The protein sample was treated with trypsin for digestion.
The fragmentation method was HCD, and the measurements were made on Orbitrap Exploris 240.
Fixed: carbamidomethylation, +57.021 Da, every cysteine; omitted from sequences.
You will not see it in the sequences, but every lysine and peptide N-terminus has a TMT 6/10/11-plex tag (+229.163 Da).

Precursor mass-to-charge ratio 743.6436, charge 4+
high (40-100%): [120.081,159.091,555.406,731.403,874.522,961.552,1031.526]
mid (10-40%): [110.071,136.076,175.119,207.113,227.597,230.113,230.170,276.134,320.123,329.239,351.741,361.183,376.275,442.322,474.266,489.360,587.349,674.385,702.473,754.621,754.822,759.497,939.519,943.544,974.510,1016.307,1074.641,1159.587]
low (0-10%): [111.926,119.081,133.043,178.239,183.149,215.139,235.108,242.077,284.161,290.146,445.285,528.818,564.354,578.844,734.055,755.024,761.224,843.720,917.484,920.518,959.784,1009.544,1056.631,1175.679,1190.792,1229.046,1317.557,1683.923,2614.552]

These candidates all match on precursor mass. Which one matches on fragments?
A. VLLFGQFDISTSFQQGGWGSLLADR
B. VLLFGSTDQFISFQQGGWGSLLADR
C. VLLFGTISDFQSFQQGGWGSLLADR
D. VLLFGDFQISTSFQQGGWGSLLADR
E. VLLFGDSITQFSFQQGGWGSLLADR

Option E. b and y ions matched: 16 for A, 16 for B, 17 for C, 17 for D and 20 for E.

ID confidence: 99%
Identified fragments:
120.081 immonium F
159.091 immonium W
175.119 y1
207.113 int FS-CO
215.139 int IT
230.113 int TQ
230.170 intact tag
235.108 int FS
276.134 int QF
290.146 y2
320.123 int FGD
329.239 b1
361.183 y3
442.322 b2
474.266 y4
555.406 b3
587.349 y5
674.385 y6
702.473 b4
731.403 y7
759.497 b5
874.522 b6
917.484 y8
943.544 b7-H2O
961.552 b7
974.510 y9
1031.526 y10
1056.631 b8-H2O
1074.641 b8
1159.587 y11
1175.679 b9